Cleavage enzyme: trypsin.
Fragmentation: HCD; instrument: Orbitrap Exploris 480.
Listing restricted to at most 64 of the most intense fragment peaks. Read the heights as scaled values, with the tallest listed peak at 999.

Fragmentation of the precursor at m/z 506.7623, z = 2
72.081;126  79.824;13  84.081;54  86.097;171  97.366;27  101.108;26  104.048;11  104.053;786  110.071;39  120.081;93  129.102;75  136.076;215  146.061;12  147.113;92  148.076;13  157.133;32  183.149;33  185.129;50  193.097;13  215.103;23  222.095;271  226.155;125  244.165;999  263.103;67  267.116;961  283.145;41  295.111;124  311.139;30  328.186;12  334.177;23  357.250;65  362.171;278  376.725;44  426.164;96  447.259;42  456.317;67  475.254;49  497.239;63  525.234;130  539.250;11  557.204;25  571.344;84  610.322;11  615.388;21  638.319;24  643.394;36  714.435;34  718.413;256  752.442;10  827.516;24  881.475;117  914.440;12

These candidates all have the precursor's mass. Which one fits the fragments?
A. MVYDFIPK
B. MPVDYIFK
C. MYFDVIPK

Answer C: MYFDVIPK. The number of matched b and y ions is 4 for A, 2 for B and 9 for C.

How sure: 0.99
Peaks accounted for: 72.081: immonium V; 84.081: immonium K-17; 86.097: immonium L/I; 101.108: immonium K; 104.053: immonium M; 120.081: immonium F; 129.102: y1-18; 136.076: immonium Y; 147.113: y1; 215.103: internal-DV; 226.155: y2-18; 244.165: y2; 263.103: internal-FD; 267.116: a2; 283.145: internal-YF-28; 295.111: b2; 311.139: internal-YF; 328.186: internal-DVI; 357.250: y3; 362.171: internal-FDV; 426.164: internal-YFD; 456.317: y4; 475.254: internal-FDVI; 525.234: internal-YFDV; 557.204: b4; 571.344: y5; 718.413: y6; 881.475: y7